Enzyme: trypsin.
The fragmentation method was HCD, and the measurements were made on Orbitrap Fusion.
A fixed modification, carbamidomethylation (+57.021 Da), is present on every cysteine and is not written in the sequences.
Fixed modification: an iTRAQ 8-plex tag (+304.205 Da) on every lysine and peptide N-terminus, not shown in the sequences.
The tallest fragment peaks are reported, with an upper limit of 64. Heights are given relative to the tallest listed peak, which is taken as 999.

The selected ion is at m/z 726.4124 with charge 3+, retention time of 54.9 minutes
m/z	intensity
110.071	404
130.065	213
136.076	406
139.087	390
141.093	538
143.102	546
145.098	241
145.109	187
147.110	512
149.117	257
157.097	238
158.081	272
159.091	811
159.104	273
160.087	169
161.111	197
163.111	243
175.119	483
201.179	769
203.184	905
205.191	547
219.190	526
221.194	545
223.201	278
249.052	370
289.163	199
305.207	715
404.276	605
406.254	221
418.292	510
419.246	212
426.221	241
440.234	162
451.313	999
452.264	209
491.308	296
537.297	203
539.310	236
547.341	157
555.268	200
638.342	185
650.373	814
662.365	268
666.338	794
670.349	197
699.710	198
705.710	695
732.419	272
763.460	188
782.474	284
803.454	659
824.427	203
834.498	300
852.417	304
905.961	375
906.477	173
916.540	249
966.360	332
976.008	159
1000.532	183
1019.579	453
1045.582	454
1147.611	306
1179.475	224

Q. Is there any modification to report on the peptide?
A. No modifications to list.

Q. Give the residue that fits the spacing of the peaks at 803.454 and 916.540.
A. Taking the difference yields 113.086, in agreement with leucine or isoleucine (L/I), residue mass 113.084.

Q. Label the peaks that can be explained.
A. 175.119 y1 +R, 440.234 y4 +HAG, 650.373 y6 +PI, 763.460 y7 +L, 834.498 y8 +A, 1019.579 y10 +GQ, 404.276 b1 +V, 491.308 b2 +S, 732.419 b5 +PSG, 803.454 b6 +A, 916.540 b7 +L, 1045.582 b8 +E, 110.071 imm. H

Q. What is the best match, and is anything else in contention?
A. {"VSPSGALEIGQALPIHAGR": "99%"}